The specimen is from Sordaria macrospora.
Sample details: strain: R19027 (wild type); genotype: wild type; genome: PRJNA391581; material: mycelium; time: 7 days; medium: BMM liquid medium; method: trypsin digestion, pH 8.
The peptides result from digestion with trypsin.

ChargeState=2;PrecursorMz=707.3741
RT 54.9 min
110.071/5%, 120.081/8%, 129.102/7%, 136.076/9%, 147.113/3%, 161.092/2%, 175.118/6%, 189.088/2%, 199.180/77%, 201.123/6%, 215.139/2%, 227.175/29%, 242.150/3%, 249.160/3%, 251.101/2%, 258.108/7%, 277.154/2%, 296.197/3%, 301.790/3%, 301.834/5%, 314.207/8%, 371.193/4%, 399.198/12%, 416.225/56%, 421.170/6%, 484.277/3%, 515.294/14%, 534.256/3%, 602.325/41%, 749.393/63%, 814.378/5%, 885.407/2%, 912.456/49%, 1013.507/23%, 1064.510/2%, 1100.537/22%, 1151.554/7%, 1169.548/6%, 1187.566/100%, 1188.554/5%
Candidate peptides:
* LISSTYFSVPSGR, 99%
Mods: none; Chemical formula: C64H100N16O20; Monoisotopic mass: 1412.7300 Da; Precursor error: +2.6 ppm; Precursor neutral mass: 1412.734 Da
Peak identities: 1187.566 is y11 | 199.180 is a2 | 749.393 is y7 | 416.225 is y4 | 912.456 is y8 | 602.325 is y6 | 227.175 is b2 | 1013.507 is y9 | 1100.537 is y10 | 515.294 is y5 | 399.198 is y4-17 | 136.076 is imm Y | 314.207 is b3 | 120.081 is imm F | 175.118 is y1 | 201.123 is IS internal | 1169.548 is y11-18 | 371.193 is SVPS internal | 296.197 is b3-18 | 484.277 is b5-18 | 161.092 is ST-28 internal | 189.088 is ST internal